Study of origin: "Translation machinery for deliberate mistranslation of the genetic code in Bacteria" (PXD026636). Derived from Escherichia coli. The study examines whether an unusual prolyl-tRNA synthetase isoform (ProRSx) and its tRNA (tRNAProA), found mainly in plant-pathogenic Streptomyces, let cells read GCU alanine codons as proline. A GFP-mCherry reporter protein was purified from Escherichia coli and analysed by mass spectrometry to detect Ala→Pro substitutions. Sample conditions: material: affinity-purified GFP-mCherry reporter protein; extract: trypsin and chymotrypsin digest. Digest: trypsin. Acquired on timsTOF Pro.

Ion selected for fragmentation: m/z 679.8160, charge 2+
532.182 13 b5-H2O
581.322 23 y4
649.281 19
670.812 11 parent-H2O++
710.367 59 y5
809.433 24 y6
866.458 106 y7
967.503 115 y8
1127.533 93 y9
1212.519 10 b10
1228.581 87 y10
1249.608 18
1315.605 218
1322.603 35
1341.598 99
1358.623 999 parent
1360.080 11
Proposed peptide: (carb)-STC(cam)TGVEMFRK 85% / other 15%
Molecular formula: C55H91N17O19S2 | Calculated mass: 1357.6119 Da | Explained intensity: 79% | Backbone bonds with an ion: 8 of 10 | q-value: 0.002 | Taxon: Escherichia coli | Observed mass: 1357.617 Da | Order not fixed by the main ion series: M8-R10